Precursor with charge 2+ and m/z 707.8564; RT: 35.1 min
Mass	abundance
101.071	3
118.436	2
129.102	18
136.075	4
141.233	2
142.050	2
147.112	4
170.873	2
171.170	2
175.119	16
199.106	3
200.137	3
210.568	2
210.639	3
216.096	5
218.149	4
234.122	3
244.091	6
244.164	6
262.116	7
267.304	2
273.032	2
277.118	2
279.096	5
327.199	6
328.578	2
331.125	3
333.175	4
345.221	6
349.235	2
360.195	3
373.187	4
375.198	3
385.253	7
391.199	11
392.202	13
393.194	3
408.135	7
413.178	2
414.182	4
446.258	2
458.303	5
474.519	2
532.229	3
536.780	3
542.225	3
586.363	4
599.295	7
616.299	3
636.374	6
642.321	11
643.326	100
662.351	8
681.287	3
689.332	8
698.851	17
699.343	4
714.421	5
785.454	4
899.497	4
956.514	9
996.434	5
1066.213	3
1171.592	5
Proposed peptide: QDSQGNAQQLGIR, 0.99
Modified residues: none
Chemical formula: C56H95N21O22
Monoisotopic mass: 1413.6961 Da
Intensity explained: 23%
Backbone bonds with an ion: 10 of 12
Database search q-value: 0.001
Annotated peaks:
a1	101.071
y1	175.119
a2	216.096
b2	244.091
b3	331.125
y3	345.221
y4	458.303
y5	586.363
precursor-H2O++	698.851
precursor-NH3++	699.343
y6	714.421
y7	785.454
y8	899.497
y9	956.514
y11	1171.592

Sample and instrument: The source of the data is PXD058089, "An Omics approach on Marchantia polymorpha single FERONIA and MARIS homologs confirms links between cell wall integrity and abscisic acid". Sample source (organism): Marchantia polymorpha. Recorded for this sample: run type: fraction series; material: thallus with rhizoids; pooled conditions: Tak-1, Tak-2, Mpfer-1, Mpmri-1; extract: strong cation exchange fractionation; fraction: SCX fraction 5. The proteins were cleaved with trypsin. Acquisition: HCD on Q Exactive Plus.